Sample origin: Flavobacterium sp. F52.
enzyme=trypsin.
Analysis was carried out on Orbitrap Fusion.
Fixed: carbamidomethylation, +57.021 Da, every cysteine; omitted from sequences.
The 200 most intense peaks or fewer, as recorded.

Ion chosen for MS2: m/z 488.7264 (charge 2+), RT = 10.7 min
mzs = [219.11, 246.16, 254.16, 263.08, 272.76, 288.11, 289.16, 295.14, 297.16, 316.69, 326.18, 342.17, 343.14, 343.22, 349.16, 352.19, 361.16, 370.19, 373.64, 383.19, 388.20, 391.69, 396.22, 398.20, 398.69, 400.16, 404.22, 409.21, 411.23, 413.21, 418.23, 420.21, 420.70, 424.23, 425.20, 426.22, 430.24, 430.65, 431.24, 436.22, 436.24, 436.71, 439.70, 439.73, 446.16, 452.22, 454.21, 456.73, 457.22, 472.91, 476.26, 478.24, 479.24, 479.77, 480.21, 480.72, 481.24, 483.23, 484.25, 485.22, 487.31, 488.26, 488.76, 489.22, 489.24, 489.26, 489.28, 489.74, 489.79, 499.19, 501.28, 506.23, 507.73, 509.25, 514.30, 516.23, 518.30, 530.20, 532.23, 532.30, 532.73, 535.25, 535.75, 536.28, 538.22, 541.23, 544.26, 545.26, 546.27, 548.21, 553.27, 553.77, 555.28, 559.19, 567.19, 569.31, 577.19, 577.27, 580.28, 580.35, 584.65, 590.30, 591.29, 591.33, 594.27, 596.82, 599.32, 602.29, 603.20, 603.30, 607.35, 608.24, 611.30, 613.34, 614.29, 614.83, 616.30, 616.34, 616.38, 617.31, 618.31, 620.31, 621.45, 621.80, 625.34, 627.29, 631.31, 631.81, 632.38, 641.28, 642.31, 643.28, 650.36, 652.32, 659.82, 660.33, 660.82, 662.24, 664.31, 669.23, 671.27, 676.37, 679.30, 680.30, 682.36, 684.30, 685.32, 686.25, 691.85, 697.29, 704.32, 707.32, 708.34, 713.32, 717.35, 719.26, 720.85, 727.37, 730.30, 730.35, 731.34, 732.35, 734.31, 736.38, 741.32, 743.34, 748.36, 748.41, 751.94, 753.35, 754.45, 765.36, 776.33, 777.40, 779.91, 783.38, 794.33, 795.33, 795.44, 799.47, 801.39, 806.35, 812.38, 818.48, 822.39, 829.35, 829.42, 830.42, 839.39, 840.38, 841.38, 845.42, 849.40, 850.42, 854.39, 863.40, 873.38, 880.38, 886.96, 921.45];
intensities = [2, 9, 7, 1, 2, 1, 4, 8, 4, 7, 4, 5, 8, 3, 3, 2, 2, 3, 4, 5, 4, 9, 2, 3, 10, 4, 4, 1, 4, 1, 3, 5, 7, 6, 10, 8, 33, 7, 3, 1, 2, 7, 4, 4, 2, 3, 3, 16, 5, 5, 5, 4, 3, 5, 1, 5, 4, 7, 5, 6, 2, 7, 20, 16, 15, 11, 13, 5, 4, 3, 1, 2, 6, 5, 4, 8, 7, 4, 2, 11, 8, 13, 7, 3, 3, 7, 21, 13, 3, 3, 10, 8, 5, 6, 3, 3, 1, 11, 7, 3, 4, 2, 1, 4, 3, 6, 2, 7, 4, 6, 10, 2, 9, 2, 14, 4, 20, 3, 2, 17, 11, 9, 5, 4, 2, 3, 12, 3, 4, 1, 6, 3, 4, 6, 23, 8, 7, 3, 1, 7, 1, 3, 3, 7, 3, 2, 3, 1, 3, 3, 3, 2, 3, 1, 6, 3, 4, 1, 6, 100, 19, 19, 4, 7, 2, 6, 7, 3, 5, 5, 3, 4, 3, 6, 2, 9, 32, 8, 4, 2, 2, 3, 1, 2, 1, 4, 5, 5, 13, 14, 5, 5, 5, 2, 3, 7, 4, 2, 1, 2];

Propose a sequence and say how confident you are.
#1 M[+15.9949]VNADSPAR: firm

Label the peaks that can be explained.
246.16 (y2), 430.24 (y4), 616.30 (y6), 730.35 (y7), 829.42 (y8), 361.16 (b3), 326.18 (y3-NH3), 413.21 (y4-NH3), 713.32 (y7-NH3), 812.38 (y8-NH3), 343.14 (b3-H2O), 456.73 (precursor-CH4SO 2+), 480.21 (precursor-NH3 2+), 431.24 (y4 isotope), 731.34 (y7 isotope), 830.42 (y8 isotope)

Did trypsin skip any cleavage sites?
Count: 0.

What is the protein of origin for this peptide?
Molecular chaperone DnaJ (NU08_2796, A0A444VX69, Flavobacterium anhuiense), residues 119 to 127 (not unique: other genes encoding it, 1).

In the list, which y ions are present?
y2, y4, y6, y7 and y8.

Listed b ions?
b3.